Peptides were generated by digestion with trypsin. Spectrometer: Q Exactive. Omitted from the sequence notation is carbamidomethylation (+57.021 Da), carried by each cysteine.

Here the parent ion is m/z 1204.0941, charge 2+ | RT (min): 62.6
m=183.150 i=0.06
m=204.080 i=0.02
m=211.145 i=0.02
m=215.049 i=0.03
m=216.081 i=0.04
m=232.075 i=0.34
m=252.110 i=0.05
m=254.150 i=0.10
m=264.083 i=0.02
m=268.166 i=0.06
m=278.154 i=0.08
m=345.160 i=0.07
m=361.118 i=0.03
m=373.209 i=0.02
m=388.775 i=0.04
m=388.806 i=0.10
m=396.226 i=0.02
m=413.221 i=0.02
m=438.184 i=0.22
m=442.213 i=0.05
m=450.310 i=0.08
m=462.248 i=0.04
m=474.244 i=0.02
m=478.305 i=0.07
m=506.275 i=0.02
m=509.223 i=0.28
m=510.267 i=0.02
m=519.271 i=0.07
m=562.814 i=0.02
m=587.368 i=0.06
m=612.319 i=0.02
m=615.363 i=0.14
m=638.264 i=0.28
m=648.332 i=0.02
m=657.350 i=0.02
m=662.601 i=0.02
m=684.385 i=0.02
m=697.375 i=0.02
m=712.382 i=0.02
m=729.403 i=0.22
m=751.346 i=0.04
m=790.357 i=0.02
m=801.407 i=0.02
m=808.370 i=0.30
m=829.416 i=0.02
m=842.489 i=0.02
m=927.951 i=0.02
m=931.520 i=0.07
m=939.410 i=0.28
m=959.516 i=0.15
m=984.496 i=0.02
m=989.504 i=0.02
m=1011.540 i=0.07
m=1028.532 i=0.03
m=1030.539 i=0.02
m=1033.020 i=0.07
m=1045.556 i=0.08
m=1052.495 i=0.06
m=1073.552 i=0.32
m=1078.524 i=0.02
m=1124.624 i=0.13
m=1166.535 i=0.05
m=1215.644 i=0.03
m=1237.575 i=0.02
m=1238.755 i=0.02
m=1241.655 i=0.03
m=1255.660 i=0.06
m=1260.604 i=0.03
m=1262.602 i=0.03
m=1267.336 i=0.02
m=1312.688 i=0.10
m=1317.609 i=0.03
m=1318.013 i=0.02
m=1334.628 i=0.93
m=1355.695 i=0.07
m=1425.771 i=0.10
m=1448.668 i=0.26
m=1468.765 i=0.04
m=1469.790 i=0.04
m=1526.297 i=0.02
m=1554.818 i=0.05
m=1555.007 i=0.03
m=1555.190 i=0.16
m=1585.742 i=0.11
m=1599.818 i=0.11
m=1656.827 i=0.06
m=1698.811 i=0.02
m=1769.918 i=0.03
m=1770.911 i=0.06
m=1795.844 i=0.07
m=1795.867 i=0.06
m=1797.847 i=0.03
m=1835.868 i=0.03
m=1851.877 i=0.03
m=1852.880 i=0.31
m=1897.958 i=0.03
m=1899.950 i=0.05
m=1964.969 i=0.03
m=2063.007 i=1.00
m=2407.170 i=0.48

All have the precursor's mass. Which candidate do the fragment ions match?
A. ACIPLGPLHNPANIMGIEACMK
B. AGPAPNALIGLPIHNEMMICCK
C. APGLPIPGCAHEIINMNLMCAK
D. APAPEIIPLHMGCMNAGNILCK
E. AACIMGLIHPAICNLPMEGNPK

A, which is ACIPLGPLHNPANIMGIEACMK.

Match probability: 99%
Fragment assignments: 2063.007 (y19) | 1334.628 (y12) | 2407.170 (parent) | 232.075 (b2) | 1073.552 (b10) | 1852.880 (y17) | 808.370 (y7) | 509.223 (y4) | 638.264 (y5) | 939.410 (y8) | 1448.668 (y13) | 438.184 (y3) | 959.516 (b9) | 615.363 (int PLGPLH) | 1585.742 (y14) | 1599.818 (b15) | 1045.556 (a10) | 278.154 (y2) | 1355.695 (b13) | 931.520 (a9) | 345.160 (b3) | 478.305 (int PLGPL) | 1770.911 (b17 13C) | 268.166 (int PLG) | 1052.495 (y9) | 183.150 (int IP-CO) | 1656.827 (b16) | 1795.867 (y16) | 1166.535 (y10) | 252.110 (int HN) | 442.213 (b4) | 1468.765 (b14) | 751.346 (y6) | 462.248 (int PLHN) | 1769.918 (b17) | 1835.868 (y17-NH3) | 361.118 (int EAC) | 1241.655 (b12) | 1317.609 (y12-NH3) | 204.080 (a2) | 1698.811 (y15) | 211.145 (int IP) | 1237.575 (y11) | 612.319 (b6) | 790.357 (y7-H2O) | 396.226 (int PANI)